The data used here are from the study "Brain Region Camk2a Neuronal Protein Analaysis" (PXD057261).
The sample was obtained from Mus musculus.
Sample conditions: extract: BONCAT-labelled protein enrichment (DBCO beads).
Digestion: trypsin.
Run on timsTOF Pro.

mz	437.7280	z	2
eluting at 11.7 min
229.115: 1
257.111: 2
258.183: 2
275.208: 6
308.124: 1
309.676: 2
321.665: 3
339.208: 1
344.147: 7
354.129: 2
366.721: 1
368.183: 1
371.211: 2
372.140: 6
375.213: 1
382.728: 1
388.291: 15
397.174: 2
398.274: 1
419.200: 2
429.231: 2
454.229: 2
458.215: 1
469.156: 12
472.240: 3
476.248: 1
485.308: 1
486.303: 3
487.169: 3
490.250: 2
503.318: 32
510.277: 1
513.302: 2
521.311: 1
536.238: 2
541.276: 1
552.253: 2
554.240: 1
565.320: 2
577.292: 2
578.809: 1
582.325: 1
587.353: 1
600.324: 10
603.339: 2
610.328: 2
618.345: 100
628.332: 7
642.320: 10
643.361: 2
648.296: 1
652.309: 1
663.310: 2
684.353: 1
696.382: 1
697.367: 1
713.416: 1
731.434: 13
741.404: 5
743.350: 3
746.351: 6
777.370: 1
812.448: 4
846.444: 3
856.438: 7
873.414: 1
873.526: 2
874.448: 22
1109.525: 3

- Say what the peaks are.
  275.208 is y2 +KK, 388.291 is y3 +L, 503.318 is y4 +D, 618.345 is y5 +D, 309.676 is y5++, 731.434 is y6 +L, 257.111 is b2 +[Formyl]-DL, 372.140 is b3 +D, 487.169 is b4 +D, 258.183 is y2-NH3, 485.308 is y4-H2O, 713.416 is y6-H2O, 354.129 is b3-H2O, 469.156 is b4-H2O, 229.115 is a2, 344.147 is a3, 874.448 is p, 472.240 is int DDLK

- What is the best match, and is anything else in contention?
  1. [Formyl]-DLDDLKK [90%]

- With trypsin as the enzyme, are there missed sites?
  1 (after K6).